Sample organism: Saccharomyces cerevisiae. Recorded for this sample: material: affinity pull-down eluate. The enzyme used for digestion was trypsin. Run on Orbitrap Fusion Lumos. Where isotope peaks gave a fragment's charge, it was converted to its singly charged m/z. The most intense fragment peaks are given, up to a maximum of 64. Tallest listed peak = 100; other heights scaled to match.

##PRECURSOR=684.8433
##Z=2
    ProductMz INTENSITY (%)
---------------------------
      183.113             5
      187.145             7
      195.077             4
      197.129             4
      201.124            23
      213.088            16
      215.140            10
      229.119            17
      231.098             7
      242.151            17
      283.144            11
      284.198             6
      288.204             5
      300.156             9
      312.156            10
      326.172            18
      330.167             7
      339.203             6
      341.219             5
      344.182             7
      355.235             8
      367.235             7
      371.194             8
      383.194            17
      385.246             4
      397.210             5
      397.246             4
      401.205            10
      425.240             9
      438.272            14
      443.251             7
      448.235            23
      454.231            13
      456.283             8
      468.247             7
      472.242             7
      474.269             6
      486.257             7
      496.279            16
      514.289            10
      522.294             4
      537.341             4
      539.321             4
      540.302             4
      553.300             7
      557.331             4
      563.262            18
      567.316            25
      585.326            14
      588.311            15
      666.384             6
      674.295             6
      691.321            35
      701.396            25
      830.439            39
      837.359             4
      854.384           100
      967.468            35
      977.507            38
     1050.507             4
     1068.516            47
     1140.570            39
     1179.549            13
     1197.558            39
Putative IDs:
1. EVYFELNGELR, 98%
Chemical formula: C62H93N15O20
Precursor error: -0.1 ppm
Matched intensity: 24%
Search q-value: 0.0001
Species: Saccharomyces cerevisiae
Measured neutral mass: 1367.672 Da
Order taken from the database: E1-V2, G8-E9, L10-R11
Peak labels: 201.124 a2; 229.119 b2; 288.204 y2; 300.156 internal-GEL; 474.269 y4; 588.311 y5; 701.396 y6; 830.439 y7; 977.507 y8; 1140.570 y9